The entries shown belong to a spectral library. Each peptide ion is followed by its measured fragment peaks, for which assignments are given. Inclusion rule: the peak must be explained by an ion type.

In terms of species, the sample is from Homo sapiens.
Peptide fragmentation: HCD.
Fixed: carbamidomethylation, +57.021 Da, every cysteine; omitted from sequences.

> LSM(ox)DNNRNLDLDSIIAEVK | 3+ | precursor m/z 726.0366
(104.053 : 25) immonium M
(129.103 : 69) y(1)-H2O
(130.087 : 46) y(1)-NH3
(147.113 : 71) y(1)
(157.134 : 60) internal IA-CO
(173.129 : 78) a(2)
(185.129 : 100) internal IA
(201.087 : 35) internal AE
(201.124 : 93) b(2)
(229.119 : 37) internal LD
(246.182 : 83) y(2)
(314.172 : 76) internal IAE
(357.214 : 30) y(3)-H2O
(375.225 : 34) y(3)
(446.262 : 77) y(4)
(559.346 : 92) y(5)
(595.266 : 30) b(10)++
(672.430 : 28) y(6)
(759.462 : 77) y(7)
(857.460 : 27) y(15)++
(857.962 : 31) y(15)++ isotope
(874.492 : 98) y(8)
(914.976 : 62) y(16)++
(961.418 : 26) b(8)
(987.577 : 63) y(9)
(1000.009 : 56) y(18)-CH4SO++
(1032.011 : 69) y(18)++
(1102.602 : 58) y(10)
(1125.528 : 22) b(10)-CH4SO
(1189.526 : 36) b(10)
Chance of being right: 0.99

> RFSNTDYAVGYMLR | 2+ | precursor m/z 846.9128
(112.088 : 10) immonium R-NH3
(120.081 : 27) immonium F
(136.076 : 43) immonium Y
(157.109 : 18) y(1)-H2O
(158.093 : 14) y(1)-NH3
(175.119 : 89) y(1)
(207.113 : 16) internal FS-CO
(216.098 : 10) internal NT
(235.108 : 13) internal FS
(271.177 : 14) y(2)-NH3
(287.150 : 7) b(2)-NH3
(352.133 : 11) internal GYM
(402.217 : 12) y(3)-NH3
(622.306 : 9) y(5)-NH3
(639.330 : 14) y(5)
(704.303 : 27) b(6)-NH3
(721.327 : 90) b(6)
(738.403 : 11) y(6)
(809.435 : 13) y(7)
(837.910 : 10) prec-H2O++
(838.403 : 34) prec-NH3++
(884.392 : 7) b(7)
(955.436 : 15) b(8)
(972.499 : 100) y(8)
(1054.494 : 7) b(9)
(1389.647 : 9) y(12)
(1490.712 : 10) a(13)
(1518.716 : 12) b(13)
(1519.712 : 13) b(13) isotope
(1536.725 : 21) y(13)
Chance of being right: 0.99